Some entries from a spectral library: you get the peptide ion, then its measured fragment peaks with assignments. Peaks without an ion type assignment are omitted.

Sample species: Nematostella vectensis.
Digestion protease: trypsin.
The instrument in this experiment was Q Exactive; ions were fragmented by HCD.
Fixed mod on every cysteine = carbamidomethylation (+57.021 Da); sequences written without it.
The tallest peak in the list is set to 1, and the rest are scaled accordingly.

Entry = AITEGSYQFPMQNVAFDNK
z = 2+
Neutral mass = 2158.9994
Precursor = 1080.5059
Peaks
157.133 0.17 (a2);
185.128 0.16 (b2);
203.102 0.03 (TE-CO internal);
213.087 0.07 (TE-H2O internal);
215.139 0.02 (IT internal);
231.097 0.12 (TE internal);
244.129 0.07 (y2-NH3);
261.156 0.28 (y2);
268.167 0.12 (b3-H2O);
270.108 0.02 (TEG-H2O internal);
276.135 0.22 (QF internal);
286.178 0.10 (b3);
288.118 0.14 (TEG internal);
292.129 0.11 (YQ internal);
357.161 0.10 (PMQ internal);
359.157 0.09 (y3-NH3);
376.184 0.21 (y3);
379.160 0.03 (SYQ internal);
397.207 0.06 (b4-H2O);
436.183 0.02 (GSYQ internal);
471.202 0.09 (PMQN internal);
523.251 0.35 (y4);
541.257 0.10 (b6-H2O);
559.270 0.09 (b6);
570.273 0.17 (PMQNV internal);
594.289 0.43 (y5);
641.308 0.09 (PMQNVA internal);
676.336 0.02 (y6-NH3);
693.357 0.14 (y6);
704.326 0.08 (b7-H2O);
722.333 0.07 (b7);
790.376 0.03 (y7-NH3);
807.399 0.16 (y7);
832.380 0.03 (b8-H2O);
850.393 0.05 (b8);
918.428 0.08 (y8-NH3);
935.459 0.07 (y8);
979.459 0.07 (b9-H2O);
997.467 0.10 (b9);
1066.497 0.06 (y9);
1146.528 0.13 (y10-NH3);
1163.551 1.00 (y10);
1293.592 0.05 (y11-NH3);
1310.620 0.43 (y11);
1421.656 0.13 (y12-NH3);
1601.738 0.08 (y13);
1745.781 0.06 (y15)
Est. probability: 0.99